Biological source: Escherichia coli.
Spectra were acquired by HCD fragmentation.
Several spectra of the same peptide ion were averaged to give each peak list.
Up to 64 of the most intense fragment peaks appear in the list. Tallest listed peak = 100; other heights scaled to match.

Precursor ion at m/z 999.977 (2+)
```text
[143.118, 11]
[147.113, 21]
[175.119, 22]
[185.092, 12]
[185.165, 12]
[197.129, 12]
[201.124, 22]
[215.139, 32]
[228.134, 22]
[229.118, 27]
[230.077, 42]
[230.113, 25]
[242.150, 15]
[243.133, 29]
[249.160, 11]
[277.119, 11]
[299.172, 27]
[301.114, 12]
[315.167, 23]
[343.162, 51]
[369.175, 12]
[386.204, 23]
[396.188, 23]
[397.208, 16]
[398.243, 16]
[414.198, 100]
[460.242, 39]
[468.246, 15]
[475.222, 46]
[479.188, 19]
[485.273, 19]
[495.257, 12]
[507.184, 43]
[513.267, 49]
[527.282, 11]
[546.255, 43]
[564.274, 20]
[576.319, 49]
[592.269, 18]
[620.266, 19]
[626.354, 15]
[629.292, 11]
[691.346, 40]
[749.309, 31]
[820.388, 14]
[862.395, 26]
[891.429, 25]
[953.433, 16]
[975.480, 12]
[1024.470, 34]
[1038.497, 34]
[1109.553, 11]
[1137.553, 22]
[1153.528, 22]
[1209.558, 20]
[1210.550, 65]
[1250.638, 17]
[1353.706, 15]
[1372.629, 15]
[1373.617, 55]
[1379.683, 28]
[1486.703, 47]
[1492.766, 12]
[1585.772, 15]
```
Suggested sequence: DGGLAVLYGN(deam)FAEN(deam)GC(cam)IVK
Probability correct: 0.99
Theoretical neutral mass: 1997.9404 Da; Matched intensity: 50%; From protein: Dihydroxy-acid dehydratase (ilvD, P05791); Organism: Escherichia coli; Order taken from the database: D1-G3, G15-V18
Labelled peaks:
  147.113 y1
  576.319 y5
  691.346 y6
  820.388 y7
  891.429 y8
  1038.497 y9
  1153.528 y10
  1210.550 y11
  1373.617 y12
  1486.703 y13
  1585.772 y14
  230.077 b3
  343.162 b4
  414.198 b5
  513.267 b6
  626.354 b7
  396.188 b5-H2O
  495.257 b6-H2O
  315.167 a4
  386.204 a5
  485.273 a6
  228.134 GGL internal
  242.150 GLA internal
  299.172 GGLA internal